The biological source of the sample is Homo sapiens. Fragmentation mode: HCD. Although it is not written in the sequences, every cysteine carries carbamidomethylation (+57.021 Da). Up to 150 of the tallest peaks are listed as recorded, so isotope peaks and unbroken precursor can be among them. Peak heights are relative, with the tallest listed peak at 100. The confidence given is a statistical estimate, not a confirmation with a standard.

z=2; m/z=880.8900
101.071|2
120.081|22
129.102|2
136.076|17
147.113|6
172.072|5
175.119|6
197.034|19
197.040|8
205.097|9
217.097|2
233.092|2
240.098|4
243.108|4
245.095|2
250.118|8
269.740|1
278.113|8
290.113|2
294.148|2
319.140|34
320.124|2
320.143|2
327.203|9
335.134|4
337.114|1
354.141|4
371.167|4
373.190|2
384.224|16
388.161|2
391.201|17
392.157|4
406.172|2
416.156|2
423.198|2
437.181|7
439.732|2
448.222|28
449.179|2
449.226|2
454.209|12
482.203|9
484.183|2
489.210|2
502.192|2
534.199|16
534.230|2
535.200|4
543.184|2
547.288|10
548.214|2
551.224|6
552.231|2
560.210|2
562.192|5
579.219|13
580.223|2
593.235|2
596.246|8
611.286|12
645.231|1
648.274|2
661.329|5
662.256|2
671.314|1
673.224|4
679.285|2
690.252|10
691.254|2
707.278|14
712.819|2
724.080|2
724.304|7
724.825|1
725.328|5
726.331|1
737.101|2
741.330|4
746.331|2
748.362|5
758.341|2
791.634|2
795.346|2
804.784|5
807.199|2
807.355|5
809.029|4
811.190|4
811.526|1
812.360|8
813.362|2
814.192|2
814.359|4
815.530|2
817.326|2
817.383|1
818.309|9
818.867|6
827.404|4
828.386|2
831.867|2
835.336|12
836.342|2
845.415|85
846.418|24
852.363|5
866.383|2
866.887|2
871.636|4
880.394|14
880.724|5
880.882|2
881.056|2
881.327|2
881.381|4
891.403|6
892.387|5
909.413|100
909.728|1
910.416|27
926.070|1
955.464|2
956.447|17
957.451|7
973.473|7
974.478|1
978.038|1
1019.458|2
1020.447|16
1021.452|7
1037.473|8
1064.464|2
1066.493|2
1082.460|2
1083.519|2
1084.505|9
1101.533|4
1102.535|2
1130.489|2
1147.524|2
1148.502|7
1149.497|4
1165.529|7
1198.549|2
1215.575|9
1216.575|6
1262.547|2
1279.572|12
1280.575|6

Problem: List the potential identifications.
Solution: FGNYNQQPSNYGPM(+15.99)K (confidence 0.99)

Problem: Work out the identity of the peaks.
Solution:
| m/z | ion |
|---|---|
| 909.41 | y8 |
| 845.42 | y8-CH4SO |
| 319.14 | b3 |
| 448.22 | y4 |
| 910.42 | y8 M+1 |
| 846.42 | y8-CH4SO M+1 |
| 120.08 | imm(F) |
| 136.08 | imm(Y) |
| 391.20 | y3 |
| 384.22 | y4-CH4SO |
| 1020.45 | y9-NH3 |
| 707.28 | b6-NH3 |
| 579.22 | b5-NH3 |
| 611.29 | y5 |
| 454.21 | a4 |
| 835.34 | b7-NH3 |
| 1279.57 | y11 |
| 547.29 | y5-CH4SO |
| 327.20 | y3-CH4SO |
| 1215.58 | y11-CH4SO |
| 205.10 | b2 |
| 482.20 | b4 |
| 1037.47 | y9 |
| 812.36 | y7 |
| 278.11 | NY internal |
| 596.25 | b5 |
| 250.12 | NY-CO internal |
| 1021.45 | y9-NH3 M+1 |
| 724.30 | b6 |
| 1148.50 | y10-NH3 |
| 973.47 | y9-CH4SO |
| 1165.53 | y10 |
| 1280.58 | y11 M+1 |
| 891.40 | y8-H2O |
| 147.11 | y1 |
| 1216.58 | y11-CH4SO M+1 |
| 748.36 | y7-CH4SO |
| 725.33 | y6 |
| 661.33 | y6-CH4SO |
| 852.36 | b7 |
| 172.07 | GN internal |
| 892.39 | y8-NH3 |
| 807.36 | y14^2+ |
| 1101.53 | y10-CH4SO |
| 335.13 | GNY internal |
| 371.17 | NQQ internal |
| 243.11 | NQ internal |
| 392.16 | NYN internal |
| 1149.50 | y10-NH3 M+1 |
| 712.82 | y12-H2O^2+ |
| 245.10 | PM(+15.99) internal |
| 373.19 | y3-H2O |
| 129.10 | y1-H2O |
| 449.23 | y4 M+1 |
| 406.17 | YNQ internal |
| 534.23 | YNQQ internal |
| 580.22 | b5-NH3 M+1 |
| 1019.46 | y9-H2O |
| 101.07 | imm(Q) |
| 836.34 | b7-NH3 M+1 |
| 813.36 | y7 M+1 |
| 1102.54 | y10-CH4SO M+1 |
| 1147.52 | y10-H2O |
| 1262.55 | y11-NH3 |
| 320.14 | b3 M+1 |
| 880.88 | precursor^2+ |
| 449.18 | GNYN internal |
| 294.15 | y2 |
| 726.33 | y6 M+1 |
| 974.48 | y9-CH4SO M+1 |

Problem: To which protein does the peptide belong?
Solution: Heterogeneous nuclear ribonucleoproteins A2/B1 (HNRNPA2B1, P22626), residues 303 to 317.

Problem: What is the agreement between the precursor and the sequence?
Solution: Taking 880.8885 as the calculated m/z, the error equals +1.7 ppm.